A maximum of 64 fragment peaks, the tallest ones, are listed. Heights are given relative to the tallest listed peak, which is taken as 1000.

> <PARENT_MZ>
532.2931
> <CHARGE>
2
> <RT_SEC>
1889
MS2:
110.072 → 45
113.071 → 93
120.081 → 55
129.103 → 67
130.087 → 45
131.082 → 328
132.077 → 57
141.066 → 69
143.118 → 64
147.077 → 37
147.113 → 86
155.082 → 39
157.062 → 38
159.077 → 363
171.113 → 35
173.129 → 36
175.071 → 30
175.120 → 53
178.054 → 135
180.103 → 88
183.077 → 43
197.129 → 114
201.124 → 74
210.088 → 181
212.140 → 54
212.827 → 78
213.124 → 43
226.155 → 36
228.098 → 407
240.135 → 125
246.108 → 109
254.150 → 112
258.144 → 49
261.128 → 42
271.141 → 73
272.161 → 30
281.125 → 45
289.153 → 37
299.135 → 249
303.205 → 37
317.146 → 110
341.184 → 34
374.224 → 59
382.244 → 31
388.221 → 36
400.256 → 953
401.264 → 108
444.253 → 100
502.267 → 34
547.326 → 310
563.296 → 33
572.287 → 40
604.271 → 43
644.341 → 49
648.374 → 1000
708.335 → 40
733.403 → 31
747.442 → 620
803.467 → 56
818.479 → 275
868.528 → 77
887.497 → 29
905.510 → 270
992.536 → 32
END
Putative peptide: ASSAVTFPGVK (99%)
PTMs: none
Formula: C48H78N12O15
Monoisotopic mass: 1062.5710 Da
Error: +0.6 ppm
Backbone bonds with an ion: 9 of 10
Measured neutral mass: 1062.572 Da
Termini: one end was not made by the enzyme
Residues the ladder does not order: G9-V10
Matched peaks:
| m/z | ion |
|---|---|
| 147.113 | y1 |
| 303.205 | y3 |
| 400.256 | y4 |
| 547.326 | y5 |
| 648.374 | y6 |
| 747.442 | y7 |
| 374.224 | y7^2 |
| 818.479 | y8 |
| 905.510 | y9 |
| 992.536 | y10 |
| 159.077 | b2 |
| 246.108 | b3 |
| 317.146 | b4 |
| 129.103 | y1-18 |
| 130.087 | y1-17 |
| 382.244 | y4-18 |
| 887.497 | y9-18 |
| 444.253 | y9-18^2 |
| 141.066 | b2-18 |
| 228.098 | b3-18 |
| 299.135 | b4-18 |
| 131.082 | a2 |
| 289.153 | a4 |
| 143.118 | internal AV-28 |
| 147.077 | internal SS-28 |
| 155.082 | internal PG |
| 157.062 | internal SS-18 |
| 171.113 | internal AV |
| 173.129 | internal VT-28 |
| 175.071 | internal SS |
| 201.124 | internal VT |
| 240.135 | internal SAV-18 |
| 254.150 | internal PGV |
| 258.144 | internal SAV |
| 272.161 | internal AVT |
| 120.081 | F immonium |

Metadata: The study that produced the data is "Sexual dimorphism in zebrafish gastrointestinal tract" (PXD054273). This one is from Danio rerio. Sample details: material: gastrointestinal tract. Proteins were subjected to digestion with trypsin. Mass spectrometer: Q Exactive HF. Fragmentation method: HCD.